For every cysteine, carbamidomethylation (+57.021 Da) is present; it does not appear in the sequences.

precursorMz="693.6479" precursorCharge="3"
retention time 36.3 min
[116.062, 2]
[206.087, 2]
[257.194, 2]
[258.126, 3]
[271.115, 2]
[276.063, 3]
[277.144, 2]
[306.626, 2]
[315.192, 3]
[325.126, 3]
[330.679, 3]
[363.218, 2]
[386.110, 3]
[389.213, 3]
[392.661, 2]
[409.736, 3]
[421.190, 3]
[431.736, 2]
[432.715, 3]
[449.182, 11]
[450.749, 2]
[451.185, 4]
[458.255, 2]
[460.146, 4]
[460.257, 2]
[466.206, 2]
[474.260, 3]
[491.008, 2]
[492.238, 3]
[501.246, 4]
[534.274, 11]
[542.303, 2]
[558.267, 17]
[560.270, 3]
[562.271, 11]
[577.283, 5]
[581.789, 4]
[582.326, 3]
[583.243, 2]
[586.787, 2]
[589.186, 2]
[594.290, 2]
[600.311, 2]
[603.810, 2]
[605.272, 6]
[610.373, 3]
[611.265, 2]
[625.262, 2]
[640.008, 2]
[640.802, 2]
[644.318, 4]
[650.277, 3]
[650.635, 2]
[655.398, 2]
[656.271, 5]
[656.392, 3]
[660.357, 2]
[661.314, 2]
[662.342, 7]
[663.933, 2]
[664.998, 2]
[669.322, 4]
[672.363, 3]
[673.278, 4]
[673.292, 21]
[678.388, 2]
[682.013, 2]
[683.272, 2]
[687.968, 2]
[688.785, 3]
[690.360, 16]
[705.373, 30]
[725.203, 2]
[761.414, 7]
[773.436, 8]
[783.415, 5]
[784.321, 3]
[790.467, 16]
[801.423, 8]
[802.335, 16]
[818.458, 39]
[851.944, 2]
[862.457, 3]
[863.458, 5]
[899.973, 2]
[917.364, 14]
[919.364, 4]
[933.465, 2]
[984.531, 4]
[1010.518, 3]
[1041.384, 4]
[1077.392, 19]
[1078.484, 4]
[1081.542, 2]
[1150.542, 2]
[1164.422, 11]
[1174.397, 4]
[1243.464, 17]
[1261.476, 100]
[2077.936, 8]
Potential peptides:
- KKPGMYIPSCDEDGYYR (0.99)
Formula: C91H135N23O29S2; Share of listed intensity explained: 59%; Cleavages seen: 10 of 16; Neutral mass: 2077.922 Da; Stretches of unproven order: P3-Y6, Y15-R17
Explained peaks:
257.194,b_2
276.063,int CD
392.661,y_6-H2O²⁺
409.736,b_7²⁺
449.182,int PGMY
458.255,b_8²⁺
460.146,int PSCD
501.246,y_3
558.267,y_4
562.271,int PGMYI
581.789,b_10²⁺
589.186,int PSCDE
656.271,y_5-NH3
673.292,y_5
687.968,p-NH3³⁺
705.373,b_6
784.321,y_6-H2O
790.467,a_7
802.335,y_6
818.458,b_7
917.364,y_7
984.531,b_9-H2O
1077.392,y_8
1164.422,y_9
1243.464,y_10-H2O
1261.476,y_10

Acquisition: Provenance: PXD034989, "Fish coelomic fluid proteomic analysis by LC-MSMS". The digest was prepared with trypsin. Source instrument: timsTOF Pro.